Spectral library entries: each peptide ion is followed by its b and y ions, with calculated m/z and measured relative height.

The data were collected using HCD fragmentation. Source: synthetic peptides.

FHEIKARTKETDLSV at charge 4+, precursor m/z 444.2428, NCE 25
118.086 52 y1
205.118 29 y2
285.135 22 b2
414.177 10 b3
441.751 1 b7++
447.914 1 b11+++
486.256 30 b12+++
523.951 74 b13+++
527.261 3 b4
552.962 100 b14+++
620.844 3 b10++
671.367 8 b11++
728.881 16 b12++
785.423 6 b13++

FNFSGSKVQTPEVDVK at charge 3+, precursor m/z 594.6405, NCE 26
147.113 6 y1
246.181 26 y2
262.119 68 b2
343.690 8 y6++
361.208 5 y3
409.187 8 b3
460.277 3 y4
496.219 2 b4
548.775 1 b10++
571.824 4 y10++
615.340 3 y11++
643.851 32 y12++
686.372 27 y6
687.367 75 y13++
760.901 100 y14++
787.420 13 y7
817.923 22 y15++
867.436 1 b8
915.478 9 y8
995.495 1 b9
1014.547 7 y9
1096.542 1 b10

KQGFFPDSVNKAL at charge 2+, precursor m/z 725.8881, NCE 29
132.102 6 y1
203.139 12 y2
257.161 20 b2
314.182 18 b3
331.234 35 y3
353.190 3 b6++
410.703 1 b7++
422.232 2 y8++
445.277 20 y4
454.219 5 b8++
461.251 22 b4
495.766 1 y9++
503.753 2 b9++
544.345 3 y5
560.775 2 b10++
569.301 1 y10++
608.319 68 b5
624.822 13 b11++
631.377 18 y6
660.341 100 b12++
661.841 5 y12++
705.372 4 b6
746.404 3 y7
820.399 22 b7
843.457 40 y8
907.431 17 b8
990.525 15 y9
1006.499 45 b9
1120.542 46 b10
1137.594 15 y10
1194.615 26 y11
1248.637 6 b11
1322.674 7 y12

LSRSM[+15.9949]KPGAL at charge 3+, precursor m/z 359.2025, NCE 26
132.102 3 y1
179.116 1 b3++
201.123 1 b2
203.139 1 y2
260.160 1 y3
357.213 5 y4
360.191 1 y7++
360.197 1 b6++
437.234 1 b8++
438.242 4 y8++
444.257 1 b4
472.753 6 b9++
481.758 100 y9++
485.308 1 y5
591.292 1 b5
632.344 1 y6
719.376 1 y7
719.387 1 b6

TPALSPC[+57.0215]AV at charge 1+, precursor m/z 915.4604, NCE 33
118.086 1 y1
189.123 1 y2
199.108 20 b2
270.145 51 b3
349.154 26 y3
383.229 19 b4
446.207 100 y4
470.261 28 b5
533.239 21 y5
567.314 1 b6
646.323 1 y6
727.344 2 b7
798.381 3 b8
814.413 3 y8

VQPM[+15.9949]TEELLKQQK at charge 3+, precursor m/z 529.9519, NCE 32
147.113 4 y1
228.134 33 b2
275.171 4 y2
379.250 1 y6++
403.230 5 y3
443.771 1 y7++
508.293 2 y8++
531.325 10 y4
558.817 4 y9++
632.334 9 y10++
644.409 6 y5
680.861 100 y11++
757.493 5 y6
886.536 5 y7
1015.578 4 y8
1116.626 13 y9
1263.661 1 y10

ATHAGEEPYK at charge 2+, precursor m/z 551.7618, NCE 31
147.113 29 y1
310.151 28 b3
381.188 10 b4
407.229 36 y3
465.719 100 y8++
696.295 8 b7
722.336 31 y6
793.373 55 y7

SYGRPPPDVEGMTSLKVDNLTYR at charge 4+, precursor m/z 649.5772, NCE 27
175.119 2 y1
251.103 9 b2
281.143 2 b5++
329.669 8 b6++
378.195 4 b7++
435.709 8 b8++
439.230 4 y3
464.225 14 b4
485.243 24 b9++
504.777 8 y8++
549.764 22 b10++
575.966 4 y15+++
578.275 12 b11++
604.835 20 y10++
643.795 3 b12++
643.984 3 b18+++
655.359 38 y11++
666.357 9 y5
679.010 4 y18+++
711.361 13 y19+++
720.879 20 y12++
749.390 100 y13++
781.384 10 y6
782.402 78 y21+++
813.911 45 y14++
836.757 3 y22+++
863.446 11 y15++
870.410 46 b8
880.452 15 y7
920.959 10 y16++
969.479 25 b9
969.485 25 y17++
1008.547 10 y8
1066.538 4 y19++
1098.521 4 b10

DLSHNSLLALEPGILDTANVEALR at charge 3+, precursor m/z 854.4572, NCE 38
175.119 43 y1
229.118 17 b2
284.130 9 b5++
288.203 9 y2
294.179 7 y5++
351.201 12 y6++
359.240 31 y3
384.188 6 b7++
453.209 11 b4
476.248 6 b9++
488.283 18 y4
567.252 23 b5
587.351 15 y5
597.312 9 b11++
654.284 36 b6
684.878 12 y13++
701.394 26 y6
767.368 61 b7
772.431 41 y7
873.479 91 y8
880.452 69 b8
951.489 74 b9
988.506 100 y9
1064.573 23 b10
1101.590 79 y10
1193.616 26 b11
1214.674 8 y11
1271.695 21 y12
1368.748 71 y13

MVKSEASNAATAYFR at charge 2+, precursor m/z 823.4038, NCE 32
175.119 22 y1
231.116 5 b2
322.187 6 y2
446.243 8 b4
485.251 8 y3
556.288 7 y4
575.286 7 b5
646.323 5 b6
657.336 11 y5
708.349 60 y13++
728.373 16 y6
733.355 10 b7
736.348 5 b14++
799.410 19 y7
913.453 17 y8
1000.485 44 y9
1071.522 57 y10
1200.564 35 y11
1287.596 100 y12
1415.691 21 y13

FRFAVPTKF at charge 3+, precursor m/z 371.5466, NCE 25
166.086 11 y1
226.126 1 b3++
246.644 36 y4++
261.645 5 b4++
294.181 19 y2
296.179 1 y5++
304.177 5 b2
311.179 1 b5++
395.229 11 y3
451.245 12 b3
474.277 6 b8++
483.282 1 y8++
492.282 66 y4
522.282 100 b4
591.350 1 y5
621.351 17 b5

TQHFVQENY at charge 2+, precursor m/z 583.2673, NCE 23
182.081 63 y1
230.114 8 b2
296.124 57 y2
367.172 20 b3
371.188 12 b6++
425.167 17 y3
435.709 28 b7++
492.730 73 b8++
514.241 39 b4
532.743 5 y8++
553.225 22 y4
613.309 91 b5
652.294 3 y5
741.368 88 b6
799.362 2 y6
870.410 100 b7
936.421 6 y7
984.453 61 b8

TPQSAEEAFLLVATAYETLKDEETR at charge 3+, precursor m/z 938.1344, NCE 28
175.119 61 y1
199.108 54 b2
276.167 41 y2
327.166 30 b3
414.198 40 b4
485.235 35 b5
534.252 30 y4
614.278 31 b6
642.309 31 y10++
649.279 35 y5
728.352 28 y12++
743.321 27 b7
763.870 35 y13++
777.374 51 y6
813.404 75 y14++
869.947 56 y15++
890.458 31 y7
926.489 98 y16++
961.426 24 b9
991.505 36 y8
1000.023 84 y17++
1035.541 91 y18++
1074.510 40 b10
1100.063 54 y19++
1120.548 33 y9
1164.584 70 y20++
1187.594 24 b11
1200.102 81 y21++
1243.619 100 y22++
1283.611 58 y10
1307.648 61 y23++
1354.649 30 y11
1455.696 28 y12
1526.733 34 y13